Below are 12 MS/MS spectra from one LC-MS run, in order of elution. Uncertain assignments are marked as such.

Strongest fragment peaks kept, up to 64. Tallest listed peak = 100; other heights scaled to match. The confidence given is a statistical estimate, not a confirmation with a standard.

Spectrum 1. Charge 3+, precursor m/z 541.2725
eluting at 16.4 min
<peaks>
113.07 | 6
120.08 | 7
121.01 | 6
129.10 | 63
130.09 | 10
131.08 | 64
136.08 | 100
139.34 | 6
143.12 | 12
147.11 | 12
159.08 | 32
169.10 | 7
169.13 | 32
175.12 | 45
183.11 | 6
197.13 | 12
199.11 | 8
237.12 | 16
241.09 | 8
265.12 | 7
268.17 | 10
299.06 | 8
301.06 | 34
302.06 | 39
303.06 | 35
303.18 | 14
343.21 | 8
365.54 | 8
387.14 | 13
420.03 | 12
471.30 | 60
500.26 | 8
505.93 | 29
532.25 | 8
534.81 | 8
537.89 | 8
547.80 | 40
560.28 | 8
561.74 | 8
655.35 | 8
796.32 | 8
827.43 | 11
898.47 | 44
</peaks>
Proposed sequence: no confident match

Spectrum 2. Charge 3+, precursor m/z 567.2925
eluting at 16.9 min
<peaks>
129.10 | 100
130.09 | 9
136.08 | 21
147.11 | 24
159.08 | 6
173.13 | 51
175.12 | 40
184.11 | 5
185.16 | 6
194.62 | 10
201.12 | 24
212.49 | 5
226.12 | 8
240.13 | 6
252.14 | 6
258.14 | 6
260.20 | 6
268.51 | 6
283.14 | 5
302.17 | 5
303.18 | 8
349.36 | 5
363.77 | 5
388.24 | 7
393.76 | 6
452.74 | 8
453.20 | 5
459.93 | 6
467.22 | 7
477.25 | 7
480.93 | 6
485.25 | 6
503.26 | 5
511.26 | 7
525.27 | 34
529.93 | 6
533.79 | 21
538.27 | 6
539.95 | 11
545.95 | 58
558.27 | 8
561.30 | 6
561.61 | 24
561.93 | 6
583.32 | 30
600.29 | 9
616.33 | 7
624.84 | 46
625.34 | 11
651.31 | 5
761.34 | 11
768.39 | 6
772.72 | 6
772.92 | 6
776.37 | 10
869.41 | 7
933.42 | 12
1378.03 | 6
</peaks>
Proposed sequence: SGDKM(+15.99)VIVVHDDGRR - fair, 70%
Peak assignments: parent-CH4SO(3+) at 545.95, y1 at 175.12, y9-NH3(2+) at 525.27, y10(2+) at 583.32, parent-NH3(3+) at 561.61, y9(2+) at 533.79, y3(2+) at 194.62, y5-H2O at 600.29, y3 at 388.24, y8(2+) at 477.25, y4(2+) at 252.14, y4-H2O at 485.25, y12(3+) at 480.93, y14(3+) at 538.27, y4 at 503.26

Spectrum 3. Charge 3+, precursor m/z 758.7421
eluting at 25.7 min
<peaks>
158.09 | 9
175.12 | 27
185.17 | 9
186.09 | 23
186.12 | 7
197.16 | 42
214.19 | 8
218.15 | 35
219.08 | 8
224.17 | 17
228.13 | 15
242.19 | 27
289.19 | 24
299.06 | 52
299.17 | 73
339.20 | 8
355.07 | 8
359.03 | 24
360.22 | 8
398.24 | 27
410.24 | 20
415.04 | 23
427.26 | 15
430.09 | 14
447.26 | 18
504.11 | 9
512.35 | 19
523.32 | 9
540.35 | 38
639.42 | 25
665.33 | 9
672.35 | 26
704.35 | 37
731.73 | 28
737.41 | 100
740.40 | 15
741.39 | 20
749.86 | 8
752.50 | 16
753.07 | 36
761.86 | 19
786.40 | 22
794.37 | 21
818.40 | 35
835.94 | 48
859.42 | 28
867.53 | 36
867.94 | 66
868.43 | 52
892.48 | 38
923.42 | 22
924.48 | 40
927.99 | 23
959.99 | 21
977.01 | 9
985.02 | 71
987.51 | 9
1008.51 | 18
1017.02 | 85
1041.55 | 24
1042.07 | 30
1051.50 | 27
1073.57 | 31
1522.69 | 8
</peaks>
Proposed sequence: unassigned

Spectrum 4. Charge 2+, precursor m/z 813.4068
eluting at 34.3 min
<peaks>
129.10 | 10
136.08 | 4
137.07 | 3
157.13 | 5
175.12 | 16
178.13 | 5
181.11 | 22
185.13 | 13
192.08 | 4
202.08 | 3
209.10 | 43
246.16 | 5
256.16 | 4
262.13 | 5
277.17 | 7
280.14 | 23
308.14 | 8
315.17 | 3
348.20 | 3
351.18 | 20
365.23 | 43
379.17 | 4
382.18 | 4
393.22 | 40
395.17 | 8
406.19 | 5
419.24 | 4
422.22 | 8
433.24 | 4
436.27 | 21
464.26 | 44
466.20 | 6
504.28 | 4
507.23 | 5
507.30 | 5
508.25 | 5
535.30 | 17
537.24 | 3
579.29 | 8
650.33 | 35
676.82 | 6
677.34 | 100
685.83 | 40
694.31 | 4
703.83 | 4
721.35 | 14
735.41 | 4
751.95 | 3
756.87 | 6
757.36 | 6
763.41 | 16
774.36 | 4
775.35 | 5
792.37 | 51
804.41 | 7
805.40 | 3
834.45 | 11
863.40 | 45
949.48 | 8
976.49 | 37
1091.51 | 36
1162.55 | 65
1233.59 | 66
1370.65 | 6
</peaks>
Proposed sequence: no confident match

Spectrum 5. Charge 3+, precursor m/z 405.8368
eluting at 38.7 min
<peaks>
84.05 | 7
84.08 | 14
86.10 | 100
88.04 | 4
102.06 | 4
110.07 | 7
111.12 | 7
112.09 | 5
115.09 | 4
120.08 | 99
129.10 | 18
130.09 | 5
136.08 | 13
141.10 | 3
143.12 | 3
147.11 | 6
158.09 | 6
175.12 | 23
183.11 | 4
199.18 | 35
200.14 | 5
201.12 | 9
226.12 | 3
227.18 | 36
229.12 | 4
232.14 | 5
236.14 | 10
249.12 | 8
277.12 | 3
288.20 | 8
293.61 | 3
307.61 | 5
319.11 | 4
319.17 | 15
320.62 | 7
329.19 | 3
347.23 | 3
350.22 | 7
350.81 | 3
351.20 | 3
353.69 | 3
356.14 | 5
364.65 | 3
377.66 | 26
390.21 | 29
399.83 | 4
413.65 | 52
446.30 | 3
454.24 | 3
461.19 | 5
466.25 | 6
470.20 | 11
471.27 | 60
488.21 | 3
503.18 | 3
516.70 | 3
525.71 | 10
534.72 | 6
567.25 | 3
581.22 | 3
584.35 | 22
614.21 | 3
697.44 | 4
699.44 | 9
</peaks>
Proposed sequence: not identified

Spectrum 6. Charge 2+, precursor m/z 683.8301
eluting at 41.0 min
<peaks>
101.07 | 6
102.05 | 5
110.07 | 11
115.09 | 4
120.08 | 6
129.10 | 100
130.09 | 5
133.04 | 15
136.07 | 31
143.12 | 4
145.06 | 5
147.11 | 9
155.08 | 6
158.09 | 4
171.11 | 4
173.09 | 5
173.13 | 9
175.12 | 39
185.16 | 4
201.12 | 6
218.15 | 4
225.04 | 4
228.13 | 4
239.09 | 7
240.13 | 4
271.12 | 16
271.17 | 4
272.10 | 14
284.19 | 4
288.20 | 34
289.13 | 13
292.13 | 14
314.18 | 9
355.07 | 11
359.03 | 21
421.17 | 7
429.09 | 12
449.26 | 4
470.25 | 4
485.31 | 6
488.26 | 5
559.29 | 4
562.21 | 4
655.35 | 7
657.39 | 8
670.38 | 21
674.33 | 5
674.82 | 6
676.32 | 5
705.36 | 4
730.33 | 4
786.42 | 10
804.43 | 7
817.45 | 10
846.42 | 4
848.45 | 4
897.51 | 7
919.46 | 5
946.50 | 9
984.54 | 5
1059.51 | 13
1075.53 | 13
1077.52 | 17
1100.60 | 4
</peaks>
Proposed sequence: none found

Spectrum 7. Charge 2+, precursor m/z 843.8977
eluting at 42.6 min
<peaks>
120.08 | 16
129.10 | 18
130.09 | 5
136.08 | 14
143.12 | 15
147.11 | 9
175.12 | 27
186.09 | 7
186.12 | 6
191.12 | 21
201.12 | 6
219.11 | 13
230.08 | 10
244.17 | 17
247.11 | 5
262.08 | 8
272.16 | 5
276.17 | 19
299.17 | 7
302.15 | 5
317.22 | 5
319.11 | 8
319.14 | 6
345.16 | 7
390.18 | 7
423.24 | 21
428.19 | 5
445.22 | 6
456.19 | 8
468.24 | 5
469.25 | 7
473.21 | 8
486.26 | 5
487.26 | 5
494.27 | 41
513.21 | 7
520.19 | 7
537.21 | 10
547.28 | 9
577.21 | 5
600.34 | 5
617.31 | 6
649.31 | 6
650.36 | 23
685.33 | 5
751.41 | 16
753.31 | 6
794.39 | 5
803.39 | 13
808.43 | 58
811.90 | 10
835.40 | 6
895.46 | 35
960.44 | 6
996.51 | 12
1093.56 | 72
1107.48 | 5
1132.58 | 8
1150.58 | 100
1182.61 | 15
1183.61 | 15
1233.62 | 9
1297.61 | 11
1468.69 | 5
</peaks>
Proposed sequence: no peptide assigned

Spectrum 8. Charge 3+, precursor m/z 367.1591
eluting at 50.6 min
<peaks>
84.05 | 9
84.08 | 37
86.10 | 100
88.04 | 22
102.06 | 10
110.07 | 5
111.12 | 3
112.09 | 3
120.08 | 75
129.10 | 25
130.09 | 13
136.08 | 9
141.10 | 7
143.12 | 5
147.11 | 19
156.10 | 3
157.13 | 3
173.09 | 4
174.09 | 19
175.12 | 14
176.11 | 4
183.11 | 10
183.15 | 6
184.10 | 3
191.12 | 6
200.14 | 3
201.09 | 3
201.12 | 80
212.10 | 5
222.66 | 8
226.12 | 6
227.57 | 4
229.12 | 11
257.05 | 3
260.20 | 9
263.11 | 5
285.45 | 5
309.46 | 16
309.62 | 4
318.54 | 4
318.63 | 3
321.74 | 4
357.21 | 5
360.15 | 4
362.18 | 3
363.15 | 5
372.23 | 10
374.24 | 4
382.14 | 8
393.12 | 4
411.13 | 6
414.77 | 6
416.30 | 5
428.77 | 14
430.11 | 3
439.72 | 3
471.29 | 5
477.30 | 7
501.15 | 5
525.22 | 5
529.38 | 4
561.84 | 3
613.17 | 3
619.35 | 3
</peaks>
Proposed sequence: unidentified

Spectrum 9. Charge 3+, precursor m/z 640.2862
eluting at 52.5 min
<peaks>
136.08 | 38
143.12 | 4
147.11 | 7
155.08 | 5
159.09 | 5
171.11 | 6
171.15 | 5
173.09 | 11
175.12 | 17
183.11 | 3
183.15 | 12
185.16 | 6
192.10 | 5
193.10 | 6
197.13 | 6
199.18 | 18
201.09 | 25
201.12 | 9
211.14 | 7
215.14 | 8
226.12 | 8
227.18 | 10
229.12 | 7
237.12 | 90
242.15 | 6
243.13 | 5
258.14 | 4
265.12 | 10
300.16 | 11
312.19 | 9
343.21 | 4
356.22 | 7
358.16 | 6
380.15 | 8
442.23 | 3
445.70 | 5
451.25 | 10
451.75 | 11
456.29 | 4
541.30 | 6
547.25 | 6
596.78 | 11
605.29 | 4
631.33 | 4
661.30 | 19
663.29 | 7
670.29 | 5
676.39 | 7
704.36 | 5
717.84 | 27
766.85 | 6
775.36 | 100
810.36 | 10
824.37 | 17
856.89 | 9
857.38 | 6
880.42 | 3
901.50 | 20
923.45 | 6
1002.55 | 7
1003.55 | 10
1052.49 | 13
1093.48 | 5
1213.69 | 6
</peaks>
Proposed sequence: unassigned
A peptide near this m/z would explain some peaks: AEVVAAYPITPQSTIVEK (3+), giving y1 at 147.11, b2 at 201.09, b3 at 300.16, b6 at 541.30, y6 at 676.39, b7 at 704.36, y8 at 901.50, y9 at 1002.55

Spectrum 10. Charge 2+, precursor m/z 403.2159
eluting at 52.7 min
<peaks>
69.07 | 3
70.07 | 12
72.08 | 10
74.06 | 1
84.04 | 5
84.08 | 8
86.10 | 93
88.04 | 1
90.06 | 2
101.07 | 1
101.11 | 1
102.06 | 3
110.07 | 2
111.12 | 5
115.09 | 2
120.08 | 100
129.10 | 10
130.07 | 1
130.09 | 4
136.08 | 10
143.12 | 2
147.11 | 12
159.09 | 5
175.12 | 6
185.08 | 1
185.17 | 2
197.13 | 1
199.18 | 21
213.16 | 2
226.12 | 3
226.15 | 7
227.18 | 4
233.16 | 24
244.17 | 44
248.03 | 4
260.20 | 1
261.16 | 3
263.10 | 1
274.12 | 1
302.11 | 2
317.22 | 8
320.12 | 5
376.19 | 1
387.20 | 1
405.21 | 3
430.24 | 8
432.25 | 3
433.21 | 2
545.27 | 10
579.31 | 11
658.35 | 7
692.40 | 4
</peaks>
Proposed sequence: none found

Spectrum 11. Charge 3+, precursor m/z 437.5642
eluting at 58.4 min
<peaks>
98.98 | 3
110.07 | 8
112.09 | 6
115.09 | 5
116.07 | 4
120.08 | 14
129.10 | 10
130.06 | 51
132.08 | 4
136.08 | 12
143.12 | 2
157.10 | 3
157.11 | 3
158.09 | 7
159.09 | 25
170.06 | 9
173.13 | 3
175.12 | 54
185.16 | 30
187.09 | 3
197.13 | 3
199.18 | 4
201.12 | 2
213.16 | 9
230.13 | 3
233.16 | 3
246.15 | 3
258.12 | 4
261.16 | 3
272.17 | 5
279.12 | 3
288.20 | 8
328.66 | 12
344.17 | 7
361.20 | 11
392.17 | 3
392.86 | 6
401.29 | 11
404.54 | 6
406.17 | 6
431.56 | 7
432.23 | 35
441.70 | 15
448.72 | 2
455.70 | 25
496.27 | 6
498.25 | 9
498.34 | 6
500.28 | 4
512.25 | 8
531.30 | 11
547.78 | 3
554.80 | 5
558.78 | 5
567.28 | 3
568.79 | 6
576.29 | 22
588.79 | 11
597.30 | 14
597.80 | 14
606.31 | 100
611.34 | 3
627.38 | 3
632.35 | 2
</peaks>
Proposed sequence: no peptide assigned

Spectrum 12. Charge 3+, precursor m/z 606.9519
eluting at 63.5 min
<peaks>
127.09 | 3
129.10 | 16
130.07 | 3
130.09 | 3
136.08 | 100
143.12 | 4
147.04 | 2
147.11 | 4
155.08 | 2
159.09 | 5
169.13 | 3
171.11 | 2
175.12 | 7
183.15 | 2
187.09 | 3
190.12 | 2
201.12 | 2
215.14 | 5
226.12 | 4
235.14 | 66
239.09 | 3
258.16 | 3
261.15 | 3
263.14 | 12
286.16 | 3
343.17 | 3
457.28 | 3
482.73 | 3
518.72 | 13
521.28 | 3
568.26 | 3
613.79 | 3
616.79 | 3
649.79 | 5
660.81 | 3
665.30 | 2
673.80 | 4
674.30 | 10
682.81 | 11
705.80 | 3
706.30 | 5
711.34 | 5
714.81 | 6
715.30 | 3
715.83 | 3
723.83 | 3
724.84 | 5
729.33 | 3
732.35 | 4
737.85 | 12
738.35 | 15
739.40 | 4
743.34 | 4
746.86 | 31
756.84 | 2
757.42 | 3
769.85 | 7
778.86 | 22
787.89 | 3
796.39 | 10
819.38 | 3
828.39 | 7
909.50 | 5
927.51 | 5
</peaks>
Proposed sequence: no reliable match

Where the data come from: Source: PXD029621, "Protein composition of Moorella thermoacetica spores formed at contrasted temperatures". The biological material was derived from Moorella thermoacetica ATCC 39073. The sample: strain: ATCC 39073; material: spores; treatment: sporulation at 55 °C; medium: meat liver agar; extract: total spore protein extract. The proteins were cleaved with trypsin. Data were collected with HCD fragmentation on Exactive Plus.